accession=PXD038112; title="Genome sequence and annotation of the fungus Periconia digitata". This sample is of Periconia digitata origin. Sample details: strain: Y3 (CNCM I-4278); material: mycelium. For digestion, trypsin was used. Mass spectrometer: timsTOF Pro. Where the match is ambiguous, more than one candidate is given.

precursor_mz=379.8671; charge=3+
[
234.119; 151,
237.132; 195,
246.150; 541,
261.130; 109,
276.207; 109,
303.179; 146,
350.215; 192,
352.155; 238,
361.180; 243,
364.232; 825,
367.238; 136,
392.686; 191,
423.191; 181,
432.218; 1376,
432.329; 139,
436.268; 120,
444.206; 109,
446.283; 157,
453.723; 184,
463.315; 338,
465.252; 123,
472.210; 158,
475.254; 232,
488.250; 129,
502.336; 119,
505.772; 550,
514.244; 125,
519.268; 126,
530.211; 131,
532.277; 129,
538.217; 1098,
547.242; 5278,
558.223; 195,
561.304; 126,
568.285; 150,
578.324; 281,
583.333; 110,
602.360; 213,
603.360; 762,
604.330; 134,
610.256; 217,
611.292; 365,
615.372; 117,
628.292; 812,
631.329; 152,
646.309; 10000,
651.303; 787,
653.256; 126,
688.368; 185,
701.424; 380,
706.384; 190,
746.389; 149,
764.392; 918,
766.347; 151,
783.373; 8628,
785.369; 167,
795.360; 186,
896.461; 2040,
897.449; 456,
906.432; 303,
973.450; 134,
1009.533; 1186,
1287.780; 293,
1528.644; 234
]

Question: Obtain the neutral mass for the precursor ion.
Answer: Neutral mass = 3 × (m/z − 1.00728) = 1136.579 Da.

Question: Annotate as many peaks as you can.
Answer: 246.150 [y2] | 361.180 [y3] | 432.218 [y4] | 547.242 [y5] | 646.309 [y6] | 783.373 [y7] | 896.461 [y8] | 1009.533 [y9] | 706.384 [b7] | 530.211 [y5-NH3] | 628.292 [y6-H2O] | 766.347 [y7-NH3] | 532.277 [y10-NH3++] | 688.368 [b7-H2O] | 237.132 [internal HV] | 350.215 [internal LHV] | 364.232 [internal LLH]

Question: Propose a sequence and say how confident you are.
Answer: GALLHVDADAR
Chance of being right: 99%